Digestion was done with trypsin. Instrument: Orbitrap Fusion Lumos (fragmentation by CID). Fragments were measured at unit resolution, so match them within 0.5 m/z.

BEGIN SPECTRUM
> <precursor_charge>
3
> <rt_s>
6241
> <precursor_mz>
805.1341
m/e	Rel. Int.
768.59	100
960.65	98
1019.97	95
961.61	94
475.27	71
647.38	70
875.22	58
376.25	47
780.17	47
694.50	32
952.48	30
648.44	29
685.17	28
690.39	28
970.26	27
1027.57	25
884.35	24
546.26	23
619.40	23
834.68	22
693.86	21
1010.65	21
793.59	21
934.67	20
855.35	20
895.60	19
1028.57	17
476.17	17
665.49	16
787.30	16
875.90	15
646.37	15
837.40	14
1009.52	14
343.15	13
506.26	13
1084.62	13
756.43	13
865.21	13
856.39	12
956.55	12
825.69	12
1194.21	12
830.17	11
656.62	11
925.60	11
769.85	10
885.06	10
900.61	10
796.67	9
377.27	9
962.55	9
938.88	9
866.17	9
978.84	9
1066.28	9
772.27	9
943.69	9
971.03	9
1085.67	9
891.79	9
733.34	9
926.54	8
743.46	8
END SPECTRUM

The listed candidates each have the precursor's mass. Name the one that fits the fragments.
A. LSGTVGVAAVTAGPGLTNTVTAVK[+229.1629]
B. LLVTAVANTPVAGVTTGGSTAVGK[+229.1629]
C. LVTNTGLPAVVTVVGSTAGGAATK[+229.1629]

(A)

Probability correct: 99%
Annotated peaks: b23(2+) 1019.97, y2 475.27, y4 647.38, b20-H2O(2+) 875.22, y1 376.25, y14(2+) 780.17, y4 M+1 648.44, b12 1027.57, y3 546.26, b19(2+) 834.68, y12(2+) 693.86, b23-H2O(2+) 1010.65, b21(2+) 934.67, b10 855.35, b12 M+1 1028.57, y2 M+1 476.17, y11(2+) 665.49, b10-H2O 837.40, b13 1084.62, b9 756.43, y16(2+) 865.21, b10 M+1 856.39, b11 956.55, b21-H2O(2+) 925.60, y17(2+) 900.61, y1 M+1 377.27, y19(2+) 978.84, b13 M+1 1085.67